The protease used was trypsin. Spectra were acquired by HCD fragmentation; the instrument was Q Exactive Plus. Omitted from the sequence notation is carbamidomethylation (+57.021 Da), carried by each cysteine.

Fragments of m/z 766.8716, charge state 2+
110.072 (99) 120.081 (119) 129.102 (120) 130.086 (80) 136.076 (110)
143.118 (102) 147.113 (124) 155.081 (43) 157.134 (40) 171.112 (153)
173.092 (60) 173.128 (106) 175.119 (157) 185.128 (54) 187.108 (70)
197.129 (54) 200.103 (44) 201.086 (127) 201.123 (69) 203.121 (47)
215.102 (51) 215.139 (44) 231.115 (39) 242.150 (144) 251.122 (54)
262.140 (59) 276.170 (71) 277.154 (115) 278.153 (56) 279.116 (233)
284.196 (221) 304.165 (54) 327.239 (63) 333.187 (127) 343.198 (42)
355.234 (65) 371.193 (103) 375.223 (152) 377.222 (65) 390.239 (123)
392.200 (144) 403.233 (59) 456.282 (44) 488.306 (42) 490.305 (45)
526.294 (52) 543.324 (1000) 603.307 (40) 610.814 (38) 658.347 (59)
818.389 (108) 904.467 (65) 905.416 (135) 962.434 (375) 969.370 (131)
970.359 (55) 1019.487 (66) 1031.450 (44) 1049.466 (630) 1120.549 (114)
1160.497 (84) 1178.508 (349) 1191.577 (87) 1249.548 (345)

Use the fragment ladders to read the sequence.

The uncharged mass of the precursor at m/z 766.8716 (2+) is 1531.729 Da.

From the C-terminus, the y series, with water plus one proton (19.018) as its origin:
y1 175.119: +156.101 = R
y2 276.170: +101.051 = T
y3 333.187: +57.017 = G
y5 543.324: +210.137 = a gap, perhaps L/I + P
y6 658.347: +115.023 = D
y7 818.389: +160.042 = C(+57.02)
y8 905.416: +87.027 = S
y9 962.434: +57.018 = G
y10 1049.466: +87.032 = S
y11 1178.508: +129.042 = E
y12 1249.548: +71.040 = A
Last y ion to MH+: 283.19 = an unread stretch

The b ions, taken from the N-terminus, build up from a proton (1.007):
b2 171.112: +170.105 = a gap, perhaps A + V, or G + L/I
b3 284.196: +113.084 = L/I
b4 355.234: +71.038 = A

Together the steps give [170.105 Da]LAESGSCD[210.137 Da]GTR, with each open stretch written as its mass. L is written for L/I.

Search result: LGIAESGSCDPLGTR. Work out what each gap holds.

170.105: LG, 170.106 by calculation
210.137: PL, 210.137 by calculation
Whole peptide: calculated 1531.730 Da, measured 1531.729.

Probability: 0.99
Assignments: a2 = 143.12, internal IA-CO = 157.13, b2 = 171.11, internal AE-CO = 173.09, y1 = 175.12, internal IA = 185.13, internal AE = 201.09, internal GIA = 242.15, y2 = 276.17, b3 = 284.20, a4 = 327.24, y3 = 333.19, b4 = 355.23, internal GIAE = 371.19, y5-NH3 = 526.29, y5 = 543.32, y6 = 658.35, y7 = 818.39, y8 = 905.42, y9 = 962.43, y10-H2O = 1031.45, y10 = 1049.47, y11-H2O = 1160.50, y11 = 1178.51, y12 = 1249.55